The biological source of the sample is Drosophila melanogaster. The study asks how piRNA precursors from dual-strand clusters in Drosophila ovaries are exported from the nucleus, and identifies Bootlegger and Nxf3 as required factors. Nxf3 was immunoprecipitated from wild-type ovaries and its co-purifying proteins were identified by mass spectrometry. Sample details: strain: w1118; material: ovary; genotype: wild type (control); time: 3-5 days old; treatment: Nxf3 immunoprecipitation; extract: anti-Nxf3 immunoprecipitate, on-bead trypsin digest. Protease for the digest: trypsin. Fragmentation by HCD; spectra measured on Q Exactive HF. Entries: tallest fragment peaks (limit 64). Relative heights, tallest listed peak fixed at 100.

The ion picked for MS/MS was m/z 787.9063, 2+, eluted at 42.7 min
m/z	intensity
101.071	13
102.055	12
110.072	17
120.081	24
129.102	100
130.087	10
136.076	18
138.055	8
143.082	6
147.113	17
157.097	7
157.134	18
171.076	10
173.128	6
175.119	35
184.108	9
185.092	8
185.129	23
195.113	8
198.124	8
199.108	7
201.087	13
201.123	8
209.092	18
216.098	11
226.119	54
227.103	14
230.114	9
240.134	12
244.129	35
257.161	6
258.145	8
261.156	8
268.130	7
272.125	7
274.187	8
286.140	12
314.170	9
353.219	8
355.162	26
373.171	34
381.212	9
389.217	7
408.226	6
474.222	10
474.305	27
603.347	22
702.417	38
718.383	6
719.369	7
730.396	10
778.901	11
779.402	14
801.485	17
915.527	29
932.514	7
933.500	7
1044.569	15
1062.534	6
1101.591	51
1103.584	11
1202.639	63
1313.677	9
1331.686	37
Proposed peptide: DKETGENVVESIVR
How sure: 99%
Mods: none
Calculated mass: 1573.7948 Da
Share of listed intensity explained: 56%
Source protein: Staphylococcal nuclease domain-containing protein 1 (Tudor-SN, Q9W0S7)
Protein positions: 118-131
Species: Drosophila melanogaster
Neutral mass: 1573.798 Da
Residues whose order the peaks leave open: S11-I12
Fragment matches: {"immonium E": 102.06, "internal-SI-CO": 173.13, "y1": 175.12, "internal-SI": 201.12, "b2-H2O": 226.12, "b2-NH3": 227.10, "internal-KE-H2O": 240.13, "b2": 244.13, "y2-NH3": 257.16, "internal-KE": 258.15, "y2": 274.19, "b3-H2O": 355.16, "b3": 373.17, "b4": 474.22, "y4": 474.31, "y5": 603.35, "y6": 702.42, "y13++": 730.40, "p-H2O++": 778.90, "p-H2O++ 13C": 779.40, "y7": 801.49, "y8": 915.53, "y9": 1044.57, "y10": 1101.59, "y11": 1202.64, "y12-H2O": 1313.68, "y12": 1331.69}